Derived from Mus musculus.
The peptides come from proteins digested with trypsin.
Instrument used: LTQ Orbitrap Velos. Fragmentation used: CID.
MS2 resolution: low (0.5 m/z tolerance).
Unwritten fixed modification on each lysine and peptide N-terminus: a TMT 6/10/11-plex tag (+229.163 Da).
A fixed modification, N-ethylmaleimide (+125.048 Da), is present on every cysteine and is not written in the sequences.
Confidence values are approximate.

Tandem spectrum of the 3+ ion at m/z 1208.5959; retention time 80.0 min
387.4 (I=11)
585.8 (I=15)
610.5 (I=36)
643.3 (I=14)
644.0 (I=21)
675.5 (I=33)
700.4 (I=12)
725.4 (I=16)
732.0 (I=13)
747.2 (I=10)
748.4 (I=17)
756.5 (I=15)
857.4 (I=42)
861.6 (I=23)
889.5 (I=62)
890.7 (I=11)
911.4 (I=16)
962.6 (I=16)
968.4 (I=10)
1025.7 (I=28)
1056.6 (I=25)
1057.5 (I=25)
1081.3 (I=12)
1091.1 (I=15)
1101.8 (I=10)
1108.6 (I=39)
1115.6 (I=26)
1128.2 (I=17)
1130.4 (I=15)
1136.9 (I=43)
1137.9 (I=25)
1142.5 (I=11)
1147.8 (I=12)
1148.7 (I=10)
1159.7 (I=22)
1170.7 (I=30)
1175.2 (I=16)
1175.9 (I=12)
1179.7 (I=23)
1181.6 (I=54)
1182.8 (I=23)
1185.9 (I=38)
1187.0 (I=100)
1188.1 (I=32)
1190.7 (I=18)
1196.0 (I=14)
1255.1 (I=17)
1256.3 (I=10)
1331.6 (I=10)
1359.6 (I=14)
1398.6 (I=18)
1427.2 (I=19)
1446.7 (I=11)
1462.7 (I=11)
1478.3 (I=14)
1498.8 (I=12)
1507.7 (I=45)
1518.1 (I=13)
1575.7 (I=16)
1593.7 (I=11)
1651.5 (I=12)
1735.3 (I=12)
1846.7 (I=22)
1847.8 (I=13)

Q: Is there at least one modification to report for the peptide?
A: Yes. Modification(s): oxidation on M4.

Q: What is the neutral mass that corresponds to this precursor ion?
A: Neutral mass = 3 × (m/z − 1.00728) = 3622.766 Da.

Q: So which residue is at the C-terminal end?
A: Lysine, symbol K.

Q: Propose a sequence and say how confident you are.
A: {"KADM(+15.99)ANEDLLSDGTNENESGFWDSFK": "99%"}

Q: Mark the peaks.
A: b12++ (889.5), b23++ (1507.7), y3+ (610.5), b8++ (675.5), b15++ (1025.7), y7+ (1115.6), y14+ (1846.7), b19++ (1255.1), b10+ (1575.7), y4+ (725.4), y5+ (911.4), b3-NH3+ (756.5), y19++ (1196.0), b9++ (732.0), y14+ 13C (1847.8), y17++ or b16-H2O++ (1081.3), b23-H2O++ (1498.8), b9+ (1462.7), b3++ (387.4), b14++ (968.4), y9+ (1331.6)

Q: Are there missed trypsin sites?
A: It contains 1, located after K1.